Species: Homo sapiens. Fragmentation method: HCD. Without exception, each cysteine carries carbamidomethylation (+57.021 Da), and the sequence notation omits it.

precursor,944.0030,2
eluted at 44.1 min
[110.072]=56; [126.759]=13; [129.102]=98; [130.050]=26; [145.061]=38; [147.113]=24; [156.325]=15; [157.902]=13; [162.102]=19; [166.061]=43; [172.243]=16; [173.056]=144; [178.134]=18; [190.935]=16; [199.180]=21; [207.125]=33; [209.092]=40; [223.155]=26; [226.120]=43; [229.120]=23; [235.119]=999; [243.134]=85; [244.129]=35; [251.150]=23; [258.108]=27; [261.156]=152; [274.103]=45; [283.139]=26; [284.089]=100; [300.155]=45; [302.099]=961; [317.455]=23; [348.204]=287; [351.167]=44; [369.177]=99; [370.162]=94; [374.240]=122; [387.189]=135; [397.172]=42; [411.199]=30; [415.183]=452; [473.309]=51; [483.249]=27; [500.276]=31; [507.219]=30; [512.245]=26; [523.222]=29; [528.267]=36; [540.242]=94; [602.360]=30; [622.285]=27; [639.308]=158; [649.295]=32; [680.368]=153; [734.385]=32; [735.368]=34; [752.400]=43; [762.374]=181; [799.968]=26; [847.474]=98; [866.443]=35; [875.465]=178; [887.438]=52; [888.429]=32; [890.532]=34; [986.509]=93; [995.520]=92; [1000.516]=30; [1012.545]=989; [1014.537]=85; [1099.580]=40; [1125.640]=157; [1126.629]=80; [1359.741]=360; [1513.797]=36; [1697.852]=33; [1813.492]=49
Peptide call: DGEIIPHIPANQEVLNK [0.99]
Modifications: none
Molecular formula: C83H135N23O27
Calculated mass: 1885.9898 Da
Explained intensity: 80%
Bond coverage: 10 of 16
Source protein: Adenylosuccinate synthetase isozyme 2 (ADSS2, P30520)
Location: 381-397
Organism: Homo sapiens
Neutral mass: 1885.991 Da
Residues whose order the peaks leave open: D1-G2, P6-H7, P9-E13
Assignments: {"110.072": "imm(H)", "129.102": "y1-H2O", "145.061": "a2", "147.113": "y1", "173.056": "b2", "207.125": "int. PH-CO", "223.155": "int. HI-CO", "229.120": "int. EV", "235.119": "int. PH", "243.134": "int. EI", "244.129": "y2-NH3", "251.150": "int. HI", "258.108": "int. QE", "261.156": "y2", "274.103": "a3", "283.139": "int. PAN", "284.089": "b3-H2O", "300.155": "int. GEI", "302.099": "b3", "348.204": "int. IPH", "374.240": "y3", "387.189": "a4", "397.172": "b4-H2O", "411.199": "int. PANQ", "415.183": "b4", "473.309": "y4", "500.276": "a5", "528.267": "b5", "540.242": "int. PANQE", "639.308": "int. PANQEV", "680.368": "y12++", "734.385": "a7", "762.374": "b7", "847.474": "a8", "875.465": "b8", "995.520": "y9-NH3", "1012.545": "y9", "1359.741": "y12"}